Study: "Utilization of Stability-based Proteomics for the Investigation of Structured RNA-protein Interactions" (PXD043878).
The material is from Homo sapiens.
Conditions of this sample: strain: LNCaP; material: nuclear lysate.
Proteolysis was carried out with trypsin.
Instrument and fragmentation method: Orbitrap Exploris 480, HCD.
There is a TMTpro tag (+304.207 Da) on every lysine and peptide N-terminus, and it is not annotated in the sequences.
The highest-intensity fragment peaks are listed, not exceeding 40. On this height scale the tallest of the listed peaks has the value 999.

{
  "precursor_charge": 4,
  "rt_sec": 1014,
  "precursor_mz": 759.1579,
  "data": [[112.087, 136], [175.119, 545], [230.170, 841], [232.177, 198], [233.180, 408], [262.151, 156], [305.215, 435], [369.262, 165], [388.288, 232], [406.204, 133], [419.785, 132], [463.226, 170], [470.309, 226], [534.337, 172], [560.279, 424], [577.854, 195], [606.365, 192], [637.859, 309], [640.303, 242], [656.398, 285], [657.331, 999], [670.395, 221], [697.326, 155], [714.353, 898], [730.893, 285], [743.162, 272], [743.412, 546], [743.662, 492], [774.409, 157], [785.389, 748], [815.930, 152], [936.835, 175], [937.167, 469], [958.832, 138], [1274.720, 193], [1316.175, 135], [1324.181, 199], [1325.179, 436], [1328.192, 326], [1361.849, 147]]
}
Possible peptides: {"KTTQSGQM[+15.9949]SGEGKAGPPGGSSR": 0.99}
Elemental formula: C107[13C]21H216N32[15N]6O43S | Monoisotopic mass: 3032.6131 Da | Intensity explained: 68% | Cleavages seen: 18 of 21 | Stretches of unproven order: G10-E11, G12-K13, G19-S20
Ions assigned:
112.087,Imm-R-NH3
175.119,y1
262.151,y2
305.215,cleaved tag
369.262,b1++
406.204,y4
419.785,b2++
463.226,y5
470.309,b3++
534.337,b4++
560.279,y6
577.854,b5++
606.365,b6++
637.859,y11++
640.303,y7-NH3
657.331,y7
670.395,b7++
697.326,y8-NH3
714.353,y8
730.893,y13++
743.162,p-CH4SO++++
743.412,p-CH4SO++++ iso1
743.662,p-CH4SO++++ iso2
774.409,y14++
785.389,y9
1274.720,y11